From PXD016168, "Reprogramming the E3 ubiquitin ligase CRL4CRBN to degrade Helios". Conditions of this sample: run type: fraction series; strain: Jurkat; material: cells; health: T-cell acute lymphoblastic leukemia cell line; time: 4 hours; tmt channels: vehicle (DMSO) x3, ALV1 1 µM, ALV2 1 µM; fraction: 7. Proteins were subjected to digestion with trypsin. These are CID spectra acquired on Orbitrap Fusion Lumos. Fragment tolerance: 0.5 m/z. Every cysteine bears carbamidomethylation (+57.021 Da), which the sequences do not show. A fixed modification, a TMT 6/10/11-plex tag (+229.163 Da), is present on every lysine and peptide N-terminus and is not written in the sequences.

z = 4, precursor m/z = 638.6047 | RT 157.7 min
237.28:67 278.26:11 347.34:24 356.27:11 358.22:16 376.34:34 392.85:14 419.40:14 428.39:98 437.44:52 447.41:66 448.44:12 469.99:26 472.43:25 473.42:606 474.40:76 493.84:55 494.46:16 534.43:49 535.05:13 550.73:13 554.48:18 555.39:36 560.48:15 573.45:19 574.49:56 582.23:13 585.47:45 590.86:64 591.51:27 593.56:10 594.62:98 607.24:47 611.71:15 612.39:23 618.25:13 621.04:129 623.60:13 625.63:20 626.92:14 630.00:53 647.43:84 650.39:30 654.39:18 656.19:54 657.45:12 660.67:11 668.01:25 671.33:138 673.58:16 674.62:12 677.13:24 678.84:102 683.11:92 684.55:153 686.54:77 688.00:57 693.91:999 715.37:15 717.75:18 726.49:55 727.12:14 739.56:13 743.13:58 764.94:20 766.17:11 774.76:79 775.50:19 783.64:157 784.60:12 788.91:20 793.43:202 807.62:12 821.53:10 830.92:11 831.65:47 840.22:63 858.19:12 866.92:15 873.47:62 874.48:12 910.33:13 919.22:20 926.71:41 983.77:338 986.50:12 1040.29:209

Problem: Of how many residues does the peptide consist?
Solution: 19 amino acid residues.

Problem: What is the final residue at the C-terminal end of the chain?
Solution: Lysine, written K.

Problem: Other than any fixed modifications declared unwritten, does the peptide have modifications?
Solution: No reportable modification.

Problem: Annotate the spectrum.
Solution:
y1 +K 376.34
y2 +P 473.42
y2^2+ 237.28
y7^2+ 534.43
y8^2+ +L 590.86
y9^2+ +I 647.43
y10^2+ +A 683.11
y11^2+ +S 726.49
y12^2+ +N 783.64
y13^2+ +L 840.22
b3 +EPV 555.39
b6 +CSA 873.47
b9^2+ +LNS 594.62
b10^2+ +A 630.00
b11^2+ +I 686.54
b12^2+ +L 743.13
b15^2+ +ETH 926.71
b16^2+ +N 983.77
b17^2+ +L 1040.29
b10-H2O^2+ 621.04
a2 428.39
y2 isotope 474.40
b6 isotope 874.48

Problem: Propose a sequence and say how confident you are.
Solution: EPVCSALNSAILETHNLPK (confidence 99%)

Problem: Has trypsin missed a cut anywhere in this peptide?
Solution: The peptide contains none.

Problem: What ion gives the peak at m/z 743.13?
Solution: The annotation at m/z 743.13 is b12^2+, which stands for the first 12 residues (EPVCSALNSAIL), charge 2+.

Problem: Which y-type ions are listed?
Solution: y1, y2, y7, y8, y9, y10, y11, y12 and y13.

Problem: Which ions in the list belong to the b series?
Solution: b3, b6, b9, b10, b11, b12, b15, b16 and b17.